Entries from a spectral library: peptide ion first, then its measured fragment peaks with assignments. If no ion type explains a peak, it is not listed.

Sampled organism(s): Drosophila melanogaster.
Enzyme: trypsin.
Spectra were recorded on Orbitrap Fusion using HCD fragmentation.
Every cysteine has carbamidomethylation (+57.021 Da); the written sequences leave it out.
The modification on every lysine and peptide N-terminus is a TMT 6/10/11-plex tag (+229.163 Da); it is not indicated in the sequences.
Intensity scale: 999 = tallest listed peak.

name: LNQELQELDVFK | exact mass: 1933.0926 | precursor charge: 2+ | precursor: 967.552
peak 120.081 I=57 = Imm-F
peak 230.170 I=999 = intact tag
peak 315.260 I=67 = a1
peak 343.254 I=101 = b1
peak 376.275 I=683 = y1
peak 457.296 I=79 = b2
peak 523.344 I=128 = y2
peak 557.361 I=44 = a3
peak 622.411 I=97 = y3
peak 714.397 I=137 = b4
peak 737.441 I=33 = y4
peak 827.480 I=52 = b5
peak 850.524 I=42 = y5
peak 937.524 I=114 = b6-18
peak 955.542 I=46 = b6
peak 1084.587 I=79 = b7
peak 1220.702 I=33 = y8
peak 1312.692 I=119 = b9
peak 1411.765 I=44 = b10
Certainty: 99%

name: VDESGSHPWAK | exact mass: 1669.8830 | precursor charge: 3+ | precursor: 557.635
peak 110.071 I=999 = Imm-H
peak 159.091 I=73 = Imm-W
peak 230.170 I=437 = intact tag
peak 235.119 I=19 = int(HP)
peak 256.144 I=134 = int(PW-28)
peak 284.139 I=86 = int(PW)
peak 301.243 I=149 = a1
peak 308.686 I=41 = y3-17^2+
peak 329.238 I=362 = b1
peak 365.726 I=89 = y4^2+
peak 376.275 I=205 = y1
peak 444.264 I=116 = b2
peak 447.312 I=500 = y2
peak 448.227 I=55 = y10^3+
peak 462.226 I=39 = b7-18^2+
peak 471.231 I=33 = b7^2+
peak 545.311 I=33 = a3
peak 555.297 I=18 = b3-18
peak 573.307 I=122 = b3
peak 633.392 I=425 = y3
peak 660.340 I=72 = b4
peak 689.369 I=20 = a5
peak 717.361 I=211 = b5
peak 730.444 I=398 = y4
peak 776.398 I=286 = a6
peak 786.383 I=191 = b6-18
peak 804.393 I=347 = b6
peak 913.459 I=125 = a7
peak 923.442 I=29 = b7-18
peak 941.448 I=91 = b7
Certainty: 99%